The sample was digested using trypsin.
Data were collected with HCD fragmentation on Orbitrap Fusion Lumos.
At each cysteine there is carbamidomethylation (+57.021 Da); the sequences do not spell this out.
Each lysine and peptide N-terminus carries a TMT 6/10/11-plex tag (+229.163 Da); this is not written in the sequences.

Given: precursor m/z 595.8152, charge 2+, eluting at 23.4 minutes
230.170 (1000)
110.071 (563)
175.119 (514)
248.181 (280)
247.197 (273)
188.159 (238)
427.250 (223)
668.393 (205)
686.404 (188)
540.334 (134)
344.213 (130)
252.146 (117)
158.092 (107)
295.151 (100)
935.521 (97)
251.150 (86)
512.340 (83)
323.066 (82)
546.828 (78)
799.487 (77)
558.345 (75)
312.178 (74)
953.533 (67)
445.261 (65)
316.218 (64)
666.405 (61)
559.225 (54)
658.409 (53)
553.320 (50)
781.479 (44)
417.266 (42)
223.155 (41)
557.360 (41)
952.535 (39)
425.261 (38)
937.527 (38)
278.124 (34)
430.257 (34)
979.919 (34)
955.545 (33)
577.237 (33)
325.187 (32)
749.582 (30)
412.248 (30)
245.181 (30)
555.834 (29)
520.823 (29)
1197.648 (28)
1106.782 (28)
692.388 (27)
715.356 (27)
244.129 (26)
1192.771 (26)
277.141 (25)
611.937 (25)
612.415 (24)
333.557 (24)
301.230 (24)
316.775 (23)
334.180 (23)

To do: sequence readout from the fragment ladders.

From precursor m/z 595.8152 and charge 2+, the neutral mass comes to 1189.616 Da.

y ladder, starting at 19.018 for water plus a proton, read from the C-terminus:
y1 175.119: +156.101 = R
y2 312.178: +137.059 = H
y3 425.261: +113.083 = L/I
y4 553.320: +128.059 = Q
y5 666.405: +113.085 = L/I
Mass difference, last y ion to MH+: 524.22 = residues left unassigned

The steps fix <gap 524.22>LQLHR, where a mass stands for residues that they leave open. L stands for leucine or isoleucine, which have the same mass.

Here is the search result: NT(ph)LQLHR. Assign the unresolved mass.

The gap of 524.22 is (tmt)-NT(ph), calculated 524.220.
Its calculated mass is 1189.617 Da, and the precursor gives 1189.616.

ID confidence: firm, 99%
Identified fragments:
175.119  y1
312.178  y2
425.261  y3
553.320  y4
666.405  y5
344.213  b1
158.092  y1-17
295.151  y2-17
427.250  b2-98
540.334  b3-98
668.393  b4-98
781.479  b5-98
316.218  a1
546.828  prec-98^2+
110.071  immonium H
230.170  tag ion